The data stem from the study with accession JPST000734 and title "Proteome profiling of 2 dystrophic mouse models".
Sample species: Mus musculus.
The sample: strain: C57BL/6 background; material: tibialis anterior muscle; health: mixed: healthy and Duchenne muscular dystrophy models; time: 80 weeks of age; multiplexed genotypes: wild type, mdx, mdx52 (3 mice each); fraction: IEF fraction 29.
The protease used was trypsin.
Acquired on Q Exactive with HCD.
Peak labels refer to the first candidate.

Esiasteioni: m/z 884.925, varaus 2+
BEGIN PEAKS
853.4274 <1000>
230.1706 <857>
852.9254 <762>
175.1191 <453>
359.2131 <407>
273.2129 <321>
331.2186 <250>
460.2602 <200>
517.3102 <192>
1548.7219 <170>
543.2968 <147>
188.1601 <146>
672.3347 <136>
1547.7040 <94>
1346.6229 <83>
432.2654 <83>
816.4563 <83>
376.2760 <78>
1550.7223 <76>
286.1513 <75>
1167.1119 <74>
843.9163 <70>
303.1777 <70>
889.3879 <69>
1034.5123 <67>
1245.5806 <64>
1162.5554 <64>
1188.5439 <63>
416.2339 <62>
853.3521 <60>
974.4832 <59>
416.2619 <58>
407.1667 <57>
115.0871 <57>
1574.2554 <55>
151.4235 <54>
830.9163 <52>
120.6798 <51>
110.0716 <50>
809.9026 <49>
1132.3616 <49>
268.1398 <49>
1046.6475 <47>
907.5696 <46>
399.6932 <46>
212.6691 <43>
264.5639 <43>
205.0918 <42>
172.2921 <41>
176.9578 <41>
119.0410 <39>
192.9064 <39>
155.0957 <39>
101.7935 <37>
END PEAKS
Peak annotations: y1 at 175.1191, y2 at 303.1777, y3 at 416.2619, y4 at 517.3102, y7 at 816.4563, y10 at 1162.5554, b1 at 359.2131, b2 at 460.2602, y2-NH3 at 286.1513, b3-CH4SO at 543.2968, b6-CH4SO at 889.3879, b9-CH4SO at 1188.5439, a1 at 331.2186, a2 at 432.2654, p-CH4SO++ at 852.9254, whole tag at 230.1706, p-CH4SO++ isotope at 853.4274
Ranking: {"(tmt)-ETM(ox)EC(cam)GLGETLQR": 0.99}
Molecular formula: C68[13C]4H122N19[15N]O27S2; Calculated monoisotopic mass: 1767.8334 Da; Bond coverage: 8 of 12; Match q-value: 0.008; Protein: Biogenesis of lysosome-related organelles complex 1 subunit 5 (Bloc1s5, Q8R015); Precursor neutral mass: 1767.835 Da